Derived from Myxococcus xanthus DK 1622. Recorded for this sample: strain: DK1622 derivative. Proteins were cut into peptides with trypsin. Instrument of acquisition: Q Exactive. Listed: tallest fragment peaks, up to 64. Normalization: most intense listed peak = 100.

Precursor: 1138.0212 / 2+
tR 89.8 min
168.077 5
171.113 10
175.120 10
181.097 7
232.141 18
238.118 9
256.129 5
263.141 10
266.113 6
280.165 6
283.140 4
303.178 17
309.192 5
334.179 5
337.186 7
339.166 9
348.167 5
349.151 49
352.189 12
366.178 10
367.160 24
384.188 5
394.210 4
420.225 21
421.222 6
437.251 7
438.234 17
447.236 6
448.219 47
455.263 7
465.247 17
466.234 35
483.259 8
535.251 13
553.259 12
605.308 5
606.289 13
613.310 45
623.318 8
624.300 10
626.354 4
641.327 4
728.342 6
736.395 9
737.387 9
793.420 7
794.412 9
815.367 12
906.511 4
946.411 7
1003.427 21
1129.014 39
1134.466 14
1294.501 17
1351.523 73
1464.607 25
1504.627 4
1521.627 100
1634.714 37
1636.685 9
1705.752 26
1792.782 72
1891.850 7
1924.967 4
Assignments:
y(1): 175.120
y(2): 232.141
y(3): 303.178
y(5): 613.310
y(6): 728.342
y(7): 815.367
y(8): 946.411
y(9): 1003.427
y(10): 1134.466
y(11): 1294.501
y(12): 1351.523
y(13): 1464.607
y(14): 1521.627
y(15): 1634.714
y(16): 1705.752
y(17): 1792.782
y(18): 1891.850
b(3): 283.140
b(4): 384.188
b(5): 483.259
b(7): 641.327
b(2)-H2O: 168.077
b(3)-NH3: 266.113
b(4)-H2O: 366.178
b(4)-NH3: 367.160
b(5)-H2O: 465.247
b(6)-NH3: 553.259
b(7)-H2O: 623.318
b(7)-NH3: 624.300
b(8)-H2O: 736.395
b(8)-NH3: 737.387
b(9)-H2O: 793.420
b(9)-NH3: 794.412
b(10)-H2O: 906.511
a(5): 455.263
prec-H2O^2: 1129.014
int(LG): 171.113
int(GPT-H2O): 238.118
int(GPT): 256.129
Top candidate: QGPTVSALGLGC[Carbamidomethyl]MGMSDFYAGR
Posterior probability: 99%
Modified residues: carbamidomethylation on C12
Molecular formula: C96H151N27O31S3
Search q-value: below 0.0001
Protein match: Oxidoreductase, aldo/keto reductase family (MXAN_0303, Q1DFJ0)
Protein positions: 9-30
Taxon: Myxococcus xanthus
Neutral mass: 2274.028 Da